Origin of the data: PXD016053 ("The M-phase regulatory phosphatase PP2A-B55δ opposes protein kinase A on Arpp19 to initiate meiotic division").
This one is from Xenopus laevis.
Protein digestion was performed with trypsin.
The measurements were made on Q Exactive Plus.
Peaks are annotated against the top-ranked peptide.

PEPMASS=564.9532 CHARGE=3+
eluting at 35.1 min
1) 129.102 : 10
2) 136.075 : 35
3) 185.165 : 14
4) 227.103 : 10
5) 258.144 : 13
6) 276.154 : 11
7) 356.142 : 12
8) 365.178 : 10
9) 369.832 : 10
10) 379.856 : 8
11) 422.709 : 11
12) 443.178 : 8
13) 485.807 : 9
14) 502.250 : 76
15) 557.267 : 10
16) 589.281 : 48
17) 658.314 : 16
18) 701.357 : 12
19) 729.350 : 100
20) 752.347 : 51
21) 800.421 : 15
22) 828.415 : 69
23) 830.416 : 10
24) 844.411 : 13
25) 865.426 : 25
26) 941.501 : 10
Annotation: y(2) +EK 276.154 | y(4) +PE 502.250 | y(5) +S 589.281 | y(6) +Y 752.347 | y(7) +I 865.426 | b(5) 557.267 | b(6) +T 658.314 | b(7) +A 729.350 | b(7)^2 365.178 | b(8) +V 828.415 | b(9) +I 941.501 | y(1)-H2O 129.102 | y(2)-H2O 258.144 | a(7) 701.357 | a(8) 800.421 | internal PE 227.103 | internal PEE 356.142 | internal SPEE 443.178 | Imm-Y 136.075
Leading candidate: TSRPDTAVIYSPEEK (firm, 99%)
PTMs: none
Formula: C73H117N19O27
Precursor error: +0.7 ppm
Share of listed intensity explained: 88%
Bond coverage: 8 of 14
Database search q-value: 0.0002
Organism: Xenopus laevis
Neutral mass: 1691.838 Da
Order taken from the database: T1-D5, P12-E13, E14-K15